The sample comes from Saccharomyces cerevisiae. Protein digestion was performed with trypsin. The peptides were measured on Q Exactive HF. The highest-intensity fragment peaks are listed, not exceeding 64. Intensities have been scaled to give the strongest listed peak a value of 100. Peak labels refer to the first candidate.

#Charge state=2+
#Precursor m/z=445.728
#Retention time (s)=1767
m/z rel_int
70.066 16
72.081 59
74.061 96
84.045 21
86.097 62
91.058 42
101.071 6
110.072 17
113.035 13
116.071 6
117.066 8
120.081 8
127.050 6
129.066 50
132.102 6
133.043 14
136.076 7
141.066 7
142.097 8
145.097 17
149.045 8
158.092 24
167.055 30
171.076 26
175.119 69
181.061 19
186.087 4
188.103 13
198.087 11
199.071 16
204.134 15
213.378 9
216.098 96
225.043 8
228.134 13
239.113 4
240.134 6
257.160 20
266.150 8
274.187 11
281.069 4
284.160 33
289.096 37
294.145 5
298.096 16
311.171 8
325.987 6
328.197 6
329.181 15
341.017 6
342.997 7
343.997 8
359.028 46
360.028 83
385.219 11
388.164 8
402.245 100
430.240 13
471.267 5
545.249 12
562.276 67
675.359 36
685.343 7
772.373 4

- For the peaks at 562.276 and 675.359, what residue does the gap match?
  They sit 113.083 apart, and that matches leucine or isoleucine (L/I) (residue mass 113.084).

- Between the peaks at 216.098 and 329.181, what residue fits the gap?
  The residue mass of leucine or isoleucine (L/I) is 113.084, which matches the gap of 113.083.

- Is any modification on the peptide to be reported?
  Yes. To be listed: carbamidomethylation on C4.

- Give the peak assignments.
  y1 +R 175.119 | y2 +V 274.187 | y4 +GA 402.245 | y5 +C[+57.0215] 562.276 | y6 +L 675.359 | b2 +TN 216.098 | b3 +L 329.181 | y1-17 158.092 | y2-17 257.160 | y3-17 328.197 | y4-17 385.219 | y5-17 545.249 | y7-17 772.373 | b2-18 198.087 | b2-17 199.071 | b3-18 311.171 | a1 74.061 | a2 188.103 | internal-GA-28 101.071 | internal-GA 129.066 | internal-NL 228.134 | internal-C[+57.0215]GA 289.096 | internal-NLC[+57.0215] 388.164 | imm. V 72.081 | imm. L/I 86.097 | imm. C(cam) 133.043

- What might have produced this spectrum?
  1. TNLC[+57.0215]GAVR: 99%

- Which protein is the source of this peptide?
  S-(hydroxymethyl)glutathione dehydrogenase (SFA1, P32771), residues 112 to 119.

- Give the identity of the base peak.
  The peak at m/z 402.245 belongs to y4, i.e. the last 4 residues (GAVR), charge 1+.

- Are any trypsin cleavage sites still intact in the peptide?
  Count: 0.

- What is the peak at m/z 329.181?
  What appears at m/z 329.181 is b3, namely the first 3 residues (TNL), charge 1+.